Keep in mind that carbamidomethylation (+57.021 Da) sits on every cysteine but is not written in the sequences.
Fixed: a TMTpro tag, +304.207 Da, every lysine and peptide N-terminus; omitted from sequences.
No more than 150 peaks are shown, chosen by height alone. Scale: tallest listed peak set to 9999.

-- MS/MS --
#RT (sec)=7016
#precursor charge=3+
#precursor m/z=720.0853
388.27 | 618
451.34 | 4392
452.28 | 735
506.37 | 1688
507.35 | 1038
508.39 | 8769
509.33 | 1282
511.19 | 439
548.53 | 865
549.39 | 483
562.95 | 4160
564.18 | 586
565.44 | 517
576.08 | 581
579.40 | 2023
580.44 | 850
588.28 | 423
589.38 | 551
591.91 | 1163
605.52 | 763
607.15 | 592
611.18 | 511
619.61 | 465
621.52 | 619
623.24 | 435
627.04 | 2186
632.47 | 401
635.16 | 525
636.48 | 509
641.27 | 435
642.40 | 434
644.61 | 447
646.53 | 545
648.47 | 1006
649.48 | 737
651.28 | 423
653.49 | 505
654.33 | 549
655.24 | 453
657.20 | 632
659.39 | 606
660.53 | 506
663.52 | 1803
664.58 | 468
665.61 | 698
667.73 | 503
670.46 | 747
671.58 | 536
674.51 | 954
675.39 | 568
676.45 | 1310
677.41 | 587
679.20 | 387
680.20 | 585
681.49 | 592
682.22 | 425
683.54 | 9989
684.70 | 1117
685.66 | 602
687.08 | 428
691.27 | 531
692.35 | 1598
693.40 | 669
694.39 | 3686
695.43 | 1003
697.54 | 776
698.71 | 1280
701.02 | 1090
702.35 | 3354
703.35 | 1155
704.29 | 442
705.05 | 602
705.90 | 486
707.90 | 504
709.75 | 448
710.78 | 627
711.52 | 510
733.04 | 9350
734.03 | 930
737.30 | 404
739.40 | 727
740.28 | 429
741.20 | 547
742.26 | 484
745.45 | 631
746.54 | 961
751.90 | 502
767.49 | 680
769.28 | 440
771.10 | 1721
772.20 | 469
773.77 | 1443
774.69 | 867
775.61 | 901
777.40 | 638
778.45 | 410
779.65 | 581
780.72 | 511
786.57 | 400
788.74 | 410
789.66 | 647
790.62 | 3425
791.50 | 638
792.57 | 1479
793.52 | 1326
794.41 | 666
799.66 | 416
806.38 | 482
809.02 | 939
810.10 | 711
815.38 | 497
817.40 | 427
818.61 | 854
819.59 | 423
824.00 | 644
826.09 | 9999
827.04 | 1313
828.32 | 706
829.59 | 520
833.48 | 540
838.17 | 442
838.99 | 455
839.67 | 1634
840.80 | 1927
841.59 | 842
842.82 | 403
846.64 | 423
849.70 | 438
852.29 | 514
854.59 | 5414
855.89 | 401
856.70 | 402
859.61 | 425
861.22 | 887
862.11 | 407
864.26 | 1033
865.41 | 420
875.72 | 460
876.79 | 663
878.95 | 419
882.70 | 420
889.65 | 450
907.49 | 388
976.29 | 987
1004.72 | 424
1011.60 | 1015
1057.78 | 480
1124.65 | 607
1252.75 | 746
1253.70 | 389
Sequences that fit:
1. PVTDFFLQLVDAGK 0.99
Molecular formula: C89[13C]14H162N18[15N]4O27
Bonds covered: 8 of 13
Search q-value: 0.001
Stretches of unproven order: P1-F6
Matched peaks: 451.34 (y1), 508.39 (y2), 579.40 (y3), 694.39 (y4), 793.52 (y5), 1011.60 (b6), 1124.65 (b7), 562.95 (b7^2+), 1252.75 (b8), 627.04 (b8^2+), 683.54 (b9^2+), 733.04 (b10^2+), 790.62 (b11^2+), 826.09 (b12^2+), 854.59 (b13^2+), 676.45 (y4-H2O), 674.51 (b9-H2O^2+), 452.28 (y1 M+1), 509.33 (y2 M+1), 580.44 (y3 M+1), 695.43 (y4 M+1), 794.41 (y5 M+1), 1253.70 (b8 M+1)

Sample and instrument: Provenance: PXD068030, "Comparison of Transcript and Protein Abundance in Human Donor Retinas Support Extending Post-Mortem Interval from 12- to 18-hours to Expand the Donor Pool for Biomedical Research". The sample comes from Homo sapiens. Retina punches were lysed in SDS/TEAB by bead beating and sonication, then S-Trap trypsin digested and TMTpro 16-plex labelled. The mixture was split into 20 online high-pH fractions, then run on low-pH 140-min RP LC on an Orbitrap Eclipse with SPS-MS3. Conditions of this sample: material: retina (macular punch inferior to fovea); mixed in multiplex: post-mortem interval 12 h and 18 h, 7 donors; fraction: high pH fraction 40% acetonitrile. Proteins were cut into peptides with trypsin. Mass spectrometer: Orbitrap Eclipse. Fragmentation method: CID. Fragment m/z values are accurate only to about 0.5.